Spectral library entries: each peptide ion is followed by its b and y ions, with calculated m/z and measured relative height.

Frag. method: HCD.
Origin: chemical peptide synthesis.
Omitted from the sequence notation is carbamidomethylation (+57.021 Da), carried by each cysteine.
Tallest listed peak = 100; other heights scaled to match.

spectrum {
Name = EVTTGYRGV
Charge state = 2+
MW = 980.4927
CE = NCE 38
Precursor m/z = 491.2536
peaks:
551.294: 100 <y(5)> / 753.389: 95 <y(7)> / 652.341: 67 <y(6)> / 494.272: 17 <y(4)>
175.108: 15 <y(2)> / 229.118: 13 <b(2)> / 331.209: 8 <y(3)> / 118.086: 3 <y(1)>
326.674: 2 <y(6)++> / 852.457: 2 <y(8)>
}

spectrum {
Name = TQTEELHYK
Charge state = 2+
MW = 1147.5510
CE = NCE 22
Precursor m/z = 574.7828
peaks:
919.452: 100 <y(7)> / 230.114: 57 <b(2)> / 818.404: 15 <y(6)> / 310.176: 11 <y(2)>
839.389: 8 <b(7)> / 447.235: 7 <y(3)> / 524.259: 7 <y(8)++> / 689.362: 7 <y(5)>
331.161: 5 <b(3)> / 560.319: 5 <y(4)> / 1002.453: 5 <b(8)> / 147.113: 4 <y(1)>
460.230: 3 <y(7)++> / 589.246: 2 <b(5)> / 702.330: 2 <b(6)>
}

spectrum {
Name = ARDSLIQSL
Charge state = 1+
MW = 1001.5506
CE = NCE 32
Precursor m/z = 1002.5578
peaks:
343.172: 100 <b(3)> / 871.463: 50 <b(8)> / 543.289: 40 <b(5)> / 784.431: 40 <b(7)>
228.146: 35 <b(2)> / 656.373: 35 <b(6)> / 347.193: 25 <y(3)> / 430.204: 25 <b(4)>
460.277: 15 <y(4)> / 931.521: 15 <y(8)> / 132.102: 10 <y(1)>
}

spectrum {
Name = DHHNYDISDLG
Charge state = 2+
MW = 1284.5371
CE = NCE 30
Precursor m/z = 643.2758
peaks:
549.218: 100 <b(9)++> / 1097.428: 79 <b(9)> / 391.646: 78 <b(6)++> / 782.285: 71 <b(6)>
189.123: 42 <y(2)> / 448.188: 42 <b(7)++> / 895.369: 28 <b(7)> / 491.704: 26 <b(8)++>
667.258: 24 <b(5)> / 390.152: 18 <b(3)> / 504.195: 15 <b(4)> / 982.401: 14 <b(8)>
253.093: 9 <b(2)> / 605.760: 8 <b(10)++> / 304.150: 4 <y(3)> / 391.182: 3 <y(4)>
}

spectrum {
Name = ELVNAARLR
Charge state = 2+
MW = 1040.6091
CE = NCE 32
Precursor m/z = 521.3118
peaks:
243.134: 100 <b(2)> / 456.791: 98 <y(8)++> / 175.119: 77 <y(1)> / 700.421: 58 <y(6)>
400.248: 56 <y(7)++> / 799.490: 36 <y(7)> / 867.505: 33 <b(8)> / 754.421: 30 <b(7)>
342.202: 23 <b(3)> / 288.203: 18 <y(2)> / 350.714: 15 <y(6)++> / 515.341: 15 <y(4)>
586.378: 14 <y(5)> / 293.693: 10 <y(5)++> / 527.282: 6 <b(5)> / 444.304: 5 <y(3)>
456.245: 5 <b(4)>
}

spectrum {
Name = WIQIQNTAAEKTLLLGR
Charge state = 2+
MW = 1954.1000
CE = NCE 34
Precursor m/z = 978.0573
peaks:
428.229: 100 <b(3)> / 1414.801: 73 <y(13)> / 1286.743: 64 <y(12)> / 300.171: 59 <b(2)>
1172.700: 45 <y(11)> / 1071.652: 41 <y(10)> / 1527.885: 36 <y(14)> / 175.119: 32 <y(1)>
800.535: 32 <y(7)> / 1000.615: 32 <y(9)> / 672.440: 27 <y(6)> / 232.140: 23 <y(2)>
1655.944: 23 <y(15)> / 458.309: 18 <y(4)> / 345.224: 14 <y(3)>
}

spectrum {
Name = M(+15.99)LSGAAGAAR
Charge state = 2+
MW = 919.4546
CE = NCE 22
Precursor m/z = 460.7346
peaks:
660.342: 100 <y(8)> / 573.310: 63 <y(7)> / 261.127: 58 <b(2)> / 348.159: 27 <b(3)>
445.252: 27 <y(5)> / 476.217: 10 <b(5)> / 516.289: 10 <y(6)> / 547.254: 6 <b(6)>
175.119: 5 <y(1)> / 773.426: 5 <y(9)> / 604.276: 4 <b(7)> / 246.156: 3 <y(2)>
405.180: 3 <b(4)>
}

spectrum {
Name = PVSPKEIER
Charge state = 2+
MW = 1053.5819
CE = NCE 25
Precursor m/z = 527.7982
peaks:
429.738: 100 <y(7)++> / 858.468: 52 <y(7)> / 771.436: 41 <y(6)> / 284.160: 36 <b(3)>
197.128: 30 <b(2)> / 479.272: 13 <y(8)++> / 175.119: 8 <y(1)> / 386.222: 7 <y(6)++>
957.536: 6 <y(8)> / 546.288: 4 <y(4)> / 880.477: 4 <b(8)> / 337.695: 3 <y(5)++>
417.246: 3 <y(3)> / 674.383: 3 <y(5)> / 509.308: 1 <b(5)> / 638.351: 1 <b(6)>
}

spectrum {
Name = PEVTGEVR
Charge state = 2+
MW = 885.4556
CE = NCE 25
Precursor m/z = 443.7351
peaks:
227.103: 100 <b(2)> / 660.367: 79 <y(6)> / 561.299: 52 <y(5)> / 789.410: 34 <y(7)>
326.171: 29 <b(3)> / 274.187: 26 <y(2)> / 460.251: 21 <y(4)> / 427.219: 6 <b(4)>
613.283: 5 <b(6)> / 175.119: 4 <y(1)> / 403.230: 2 <y(3)> / 281.153: 1 <y(5)++>
}

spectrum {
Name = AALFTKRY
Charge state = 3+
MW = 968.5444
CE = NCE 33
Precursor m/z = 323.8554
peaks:
567.325: 100 <y(4)> / 714.393: 93 <y(5)> / 466.277: 29 <y(3)> / 357.700: 22 <y(5)++>
338.182: 11 <y(2)> / 143.081: 7 <b(2)> / 284.166: 5 <y(4)++> / 414.242: 5 <y(6)++>
827.477: 4 <y(6)> / 182.081: 1 <y(1)> / 449.761: 1 <y(7)++>
}

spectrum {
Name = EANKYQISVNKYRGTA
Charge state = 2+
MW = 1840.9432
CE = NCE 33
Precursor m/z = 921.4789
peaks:
995.527: 100 <y(9)> / 1236.670: 96 <y(11)> / 1399.733: 69 <y(12)> / 1108.611: 56 <y(10)>
809.426: 31 <y(7)> / 606.288: 25 <b(5)> / 764.418: 21 <y(13)++> / 908.495: 20 <y(8)>
567.289: 18 <y(5)> / 821.439: 15 <y(14)++> / 734.347: 13 <b(6)> / 315.130: 11 <b(3)>
404.225: 11 <y(4)> / 695.383: 11 <y(6)> / 443.225: 10 <b(4)> / 201.087: 8 <b(2)>
847.431: 7 <b(7)> / 856.958: 7 <y(15)++> / 700.370: 6 <y(12)++> / 797.920: 6 <b(13)++>
1527.828: 6 <y(13)> / 876.955: 4 <b(15)++>
}